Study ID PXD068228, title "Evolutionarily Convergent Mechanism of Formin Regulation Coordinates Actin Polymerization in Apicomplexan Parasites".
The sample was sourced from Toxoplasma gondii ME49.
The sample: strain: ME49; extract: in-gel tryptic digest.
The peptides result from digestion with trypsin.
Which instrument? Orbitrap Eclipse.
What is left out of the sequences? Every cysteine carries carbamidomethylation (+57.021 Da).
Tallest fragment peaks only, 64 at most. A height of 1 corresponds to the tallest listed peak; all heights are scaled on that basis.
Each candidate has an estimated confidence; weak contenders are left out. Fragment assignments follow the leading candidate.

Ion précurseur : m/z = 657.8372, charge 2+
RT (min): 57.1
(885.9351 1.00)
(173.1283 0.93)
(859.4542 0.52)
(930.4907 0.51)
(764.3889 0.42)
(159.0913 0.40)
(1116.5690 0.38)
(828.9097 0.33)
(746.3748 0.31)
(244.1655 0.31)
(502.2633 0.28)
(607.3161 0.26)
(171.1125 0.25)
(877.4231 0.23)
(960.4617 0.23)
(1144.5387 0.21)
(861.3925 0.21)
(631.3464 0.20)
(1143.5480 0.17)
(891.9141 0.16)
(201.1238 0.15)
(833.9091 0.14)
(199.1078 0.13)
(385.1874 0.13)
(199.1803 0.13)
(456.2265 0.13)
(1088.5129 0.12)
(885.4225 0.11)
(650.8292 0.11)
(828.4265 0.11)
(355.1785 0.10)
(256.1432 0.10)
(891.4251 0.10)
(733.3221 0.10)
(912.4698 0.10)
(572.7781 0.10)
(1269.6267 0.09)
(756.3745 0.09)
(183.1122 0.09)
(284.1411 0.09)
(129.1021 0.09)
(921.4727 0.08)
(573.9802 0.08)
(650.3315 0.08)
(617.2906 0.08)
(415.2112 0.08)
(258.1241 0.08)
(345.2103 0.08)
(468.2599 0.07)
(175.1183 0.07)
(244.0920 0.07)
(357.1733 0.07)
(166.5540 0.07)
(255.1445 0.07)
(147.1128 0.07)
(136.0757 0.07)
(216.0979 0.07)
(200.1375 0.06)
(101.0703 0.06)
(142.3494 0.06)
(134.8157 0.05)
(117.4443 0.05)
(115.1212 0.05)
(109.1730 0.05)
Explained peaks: y1-H2O = 129.1021, y1 = 147.1128, imm(W) = 159.0913, a2 = 171.1125, b2 = 199.1078, internal ASG = 216.0979, y2 = 244.1655, y3 = 345.2103, internal PWA = 355.1785, b3 = 385.1874, b4 = 456.2265, internal PWAL = 468.2599, y12++ = 607.3161, y7 = 631.3464, y8 = 746.3748, y9 = 859.4542, y10 = 930.4907, y11 = 1116.5690
Sequence: TPWALDASGATPK (99%)
Modifications: none
Monoisotopic mass: 1313.6616 Da
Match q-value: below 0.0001
Neutral mass: 1313.660 Da